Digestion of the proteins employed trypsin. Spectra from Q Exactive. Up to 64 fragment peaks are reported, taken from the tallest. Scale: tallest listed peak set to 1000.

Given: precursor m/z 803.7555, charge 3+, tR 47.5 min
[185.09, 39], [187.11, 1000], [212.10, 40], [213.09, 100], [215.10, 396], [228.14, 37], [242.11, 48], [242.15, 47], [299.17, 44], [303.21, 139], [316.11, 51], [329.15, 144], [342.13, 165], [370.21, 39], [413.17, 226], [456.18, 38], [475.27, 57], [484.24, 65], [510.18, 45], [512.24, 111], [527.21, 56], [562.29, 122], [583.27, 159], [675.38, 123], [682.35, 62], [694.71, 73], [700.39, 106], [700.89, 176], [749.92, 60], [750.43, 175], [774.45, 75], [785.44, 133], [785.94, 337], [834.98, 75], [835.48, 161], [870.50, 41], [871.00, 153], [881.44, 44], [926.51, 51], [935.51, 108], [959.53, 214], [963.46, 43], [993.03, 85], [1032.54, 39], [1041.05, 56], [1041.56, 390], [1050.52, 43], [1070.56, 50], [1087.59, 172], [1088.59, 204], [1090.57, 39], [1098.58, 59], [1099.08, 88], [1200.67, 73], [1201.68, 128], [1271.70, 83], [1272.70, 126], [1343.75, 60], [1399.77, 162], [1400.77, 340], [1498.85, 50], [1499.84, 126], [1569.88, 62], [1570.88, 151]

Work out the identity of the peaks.
303.21 [y(2)], 475.27 [y(4)], 562.29 [y(5)], 675.38 [y(6)], 774.45 [y(7)], 959.53 [y(9)], 1087.59 [y(10)], 1200.67 [y(11)], 1271.70 [y(12)], 1399.77 [y(14)], 700.39 [y(14)^2+], 1498.85 [y(15)], 749.92 [y(15)^2+], 1569.88 [y(16)], 785.44 [y(16)^2+], 834.98 [y(17)^2+], 870.50 [y(18)^2+], 1041.05 [y(21)^2+], 215.10 [b(2)], 329.15 [b(3)], 1070.56 [y(10)-NH3], 926.51 [y(19)-NH3^2+], 1032.54 [y(21)-NH3^2+], 187.11 [a(2)], 185.09 [int PD-CO], 212.10 [int NP], 213.09 [int PD], 228.14 [int QV], 242.15 [int IQ], 299.17 [int IQG], 316.11 [int DEA], 342.13 [int PDE], 370.21 [int AIQG], 413.17 [int PDEA], 456.18 [int NPDE], 512.24 [int PDEAV], 583.27 [int PDEAVA], 700.89 [y(14)^2+ isotope], 1088.59 [y(10) isotope], 1272.70 [y(12) isotope]

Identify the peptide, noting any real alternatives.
{"DVNPDEAVAVGAAIQGQVLSGDRK": "high"}

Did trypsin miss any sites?
The peptide has 1, after R23.

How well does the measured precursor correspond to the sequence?
Calculation gives m/z 803.7505, hence an error of +6.3 ppm.